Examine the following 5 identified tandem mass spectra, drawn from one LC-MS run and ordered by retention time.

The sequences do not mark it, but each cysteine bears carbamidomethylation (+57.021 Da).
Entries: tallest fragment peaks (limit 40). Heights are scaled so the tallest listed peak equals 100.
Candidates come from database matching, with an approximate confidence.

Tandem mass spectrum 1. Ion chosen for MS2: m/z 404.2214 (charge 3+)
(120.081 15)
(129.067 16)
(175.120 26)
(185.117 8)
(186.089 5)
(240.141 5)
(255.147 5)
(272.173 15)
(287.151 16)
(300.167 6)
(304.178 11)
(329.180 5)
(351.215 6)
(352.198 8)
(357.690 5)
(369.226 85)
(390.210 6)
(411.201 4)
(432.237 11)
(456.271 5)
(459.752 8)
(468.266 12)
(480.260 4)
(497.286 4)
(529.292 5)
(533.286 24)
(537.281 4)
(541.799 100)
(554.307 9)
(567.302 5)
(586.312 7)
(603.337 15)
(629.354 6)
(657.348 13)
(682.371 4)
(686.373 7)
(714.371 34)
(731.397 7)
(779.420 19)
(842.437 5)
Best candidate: GAFRPGAGQPPR 99%
Modified residues: none; Calculated monoisotopic mass: 1209.6367 Da; Matched intensity: 89%; Organism: Homo sapiens
Ion assignments:
120.081 → imm F
129.067 → b2
175.120 → y1
185.117 → y3(2+)
186.089 → internal GQ
255.147 → y2-NH3
272.173 → y2
304.178 → internal FR
329.180 → b7(2+)
351.215 → y3-H2O
352.198 → y3-NH3
357.690 → b8(2+)
369.226 → y3
390.210 → y8(2+)
411.201 → internal PGAGQ
432.237 → b4
459.752 → y9-NH3(2+)
468.266 → y9(2+)
480.260 → y4-NH3
497.286 → y4
529.292 → b5
533.286 → y10-NH3(2+)
537.281 → y5-NH3
541.799 → y10(2+)
554.307 → y5
586.312 → b6
629.354 → a7
657.348 → b7
682.371 → y7
686.373 → a8
714.371 → b8
779.420 → y8
842.437 → b9

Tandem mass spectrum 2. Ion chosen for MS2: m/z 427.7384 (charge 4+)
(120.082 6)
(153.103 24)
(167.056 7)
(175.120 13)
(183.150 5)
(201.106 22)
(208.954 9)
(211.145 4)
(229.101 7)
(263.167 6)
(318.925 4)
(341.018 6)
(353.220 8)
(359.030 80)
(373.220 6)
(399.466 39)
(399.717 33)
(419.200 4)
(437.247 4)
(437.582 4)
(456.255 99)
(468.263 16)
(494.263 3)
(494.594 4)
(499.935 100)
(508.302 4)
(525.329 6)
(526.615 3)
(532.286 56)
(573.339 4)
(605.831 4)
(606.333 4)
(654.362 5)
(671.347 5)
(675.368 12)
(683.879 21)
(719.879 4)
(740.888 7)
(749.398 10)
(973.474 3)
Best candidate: IPMGAFRPGAGQPPRR 90%
Modified residues: none; Calculated monoisotopic mass: 1706.9151 Da; Matched intensity: 72%; Organism: Homo sapiens
Ion assignments:
120.082 → imm F
175.120 → y1
183.150 → a2
201.106 → internal PM-CO
211.145 → b2
229.101 → internal PM
263.167 → y4(2+)
399.466 → y15(4+)
399.717 → y15(4+) M+1
437.247 → y12(3+)
437.582 → y12(3+) M+1
456.255 → y13(3+)
468.263 → y9(2+)
499.935 → y14(3+)
508.302 → y4-NH3
525.329 → y4
532.286 → y15(3+)
675.368 → y13-NH3(2+)
683.879 → y13(2+)
740.888 → y14-NH3(2+)
749.398 → y14(2+)

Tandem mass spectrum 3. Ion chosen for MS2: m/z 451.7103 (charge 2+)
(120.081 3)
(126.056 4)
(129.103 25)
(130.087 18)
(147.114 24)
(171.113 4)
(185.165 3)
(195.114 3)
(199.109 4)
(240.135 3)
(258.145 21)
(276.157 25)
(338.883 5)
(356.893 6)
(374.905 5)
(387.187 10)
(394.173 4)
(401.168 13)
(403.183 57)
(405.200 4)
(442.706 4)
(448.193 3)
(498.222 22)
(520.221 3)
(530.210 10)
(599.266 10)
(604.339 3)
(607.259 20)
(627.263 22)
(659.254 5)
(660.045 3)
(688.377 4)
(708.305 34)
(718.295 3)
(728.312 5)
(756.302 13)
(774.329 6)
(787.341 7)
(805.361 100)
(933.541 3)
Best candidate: PPTSDEEK 99%
Modified residues: none; Calculated monoisotopic mass: 901.4029 Da; Matched intensity: 88%; Organism: Homo sapiens
Ion assignments:
129.103 → y1-H2O
130.087 → y1-NH3
147.114 → y1
171.113 → internal PT-CO
195.114 → b2
199.109 → internal PT
258.145 → y2-H2O
276.157 → y2
387.187 → y3-H2O
401.168 → internal PTSD
403.183 → y7(2+)
405.200 → y3
442.706 → precursor-H2O(2+)
498.222 → b5
520.221 → y4
530.210 → internal PTSDE
599.266 → a6
607.259 → y5
627.263 → b6
659.254 → internal PTSDEE
708.305 → y6
728.312 → a7
756.302 → b7
805.361 → y7

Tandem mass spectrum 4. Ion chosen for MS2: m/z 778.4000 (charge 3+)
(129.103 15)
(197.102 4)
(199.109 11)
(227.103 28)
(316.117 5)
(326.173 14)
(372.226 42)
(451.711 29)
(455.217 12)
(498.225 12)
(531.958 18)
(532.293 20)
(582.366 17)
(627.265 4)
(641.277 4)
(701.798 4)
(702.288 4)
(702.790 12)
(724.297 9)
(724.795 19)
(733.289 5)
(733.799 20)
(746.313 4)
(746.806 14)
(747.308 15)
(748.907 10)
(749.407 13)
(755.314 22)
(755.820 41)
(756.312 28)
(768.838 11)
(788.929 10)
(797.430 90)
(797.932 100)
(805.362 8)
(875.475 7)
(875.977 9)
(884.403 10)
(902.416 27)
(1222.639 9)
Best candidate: PEVEEGVPPTSDEEKKPIPGAK 90%
Modified residues: none; Calculated monoisotopic mass: 2332.1798 Da; Matched intensity: 55%; Organism: Homo sapiens
Ion assignments:
129.103 → y1-H2O
199.109 → a2
227.103 → b2
316.117 → internal EEG
326.173 → b3
372.226 → y4
455.217 → b4
498.225 → internal PPTSD
582.366 → y6
627.265 → internal PPTSDE
641.277 → b6
748.907 → y14(2+)
749.407 → y14(2+) M+1
788.929 → y15-NH3(2+)
797.430 → y15(2+)
797.932 → y15(2+) M+1
875.475 → y17(2+)
875.977 → y17(2+) M+1

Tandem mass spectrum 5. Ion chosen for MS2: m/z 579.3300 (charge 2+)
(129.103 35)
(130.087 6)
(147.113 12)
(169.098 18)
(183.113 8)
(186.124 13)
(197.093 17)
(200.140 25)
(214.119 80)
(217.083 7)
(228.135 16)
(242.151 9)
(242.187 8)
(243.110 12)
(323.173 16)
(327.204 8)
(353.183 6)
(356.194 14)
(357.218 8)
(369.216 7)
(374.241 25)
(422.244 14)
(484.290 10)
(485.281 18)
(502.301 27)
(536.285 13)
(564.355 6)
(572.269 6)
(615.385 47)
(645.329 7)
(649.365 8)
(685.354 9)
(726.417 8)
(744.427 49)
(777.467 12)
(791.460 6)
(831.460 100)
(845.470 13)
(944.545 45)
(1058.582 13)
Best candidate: VNLSEIQNIK 99%
Modified residues: none; Calculated monoisotopic mass: 1156.6452 Da; Matched intensity: 78%; Organism: Homo sapiens
Ion assignments:
129.103 → y1-H2O
130.087 → y1-NH3
147.113 → y1
186.124 → a2
197.093 → b2-NH3
200.140 → internal NL-CO
214.119 → b2
217.083 → internal SE
228.135 → internal NL
242.151 → internal IQ
242.187 → y2-H2O
243.110 → internal QN
327.204 → b3
356.194 → internal IQN
357.218 → y3-NH3
374.241 → y3
484.290 → y4-H2O
502.301 → y4
615.385 → y5
726.417 → y6-H2O
744.427 → y6
831.460 → y7
944.545 → y8
1058.582 → y9

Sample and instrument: Sample source (organism): Homo sapiens. The fragmentation method was HCD.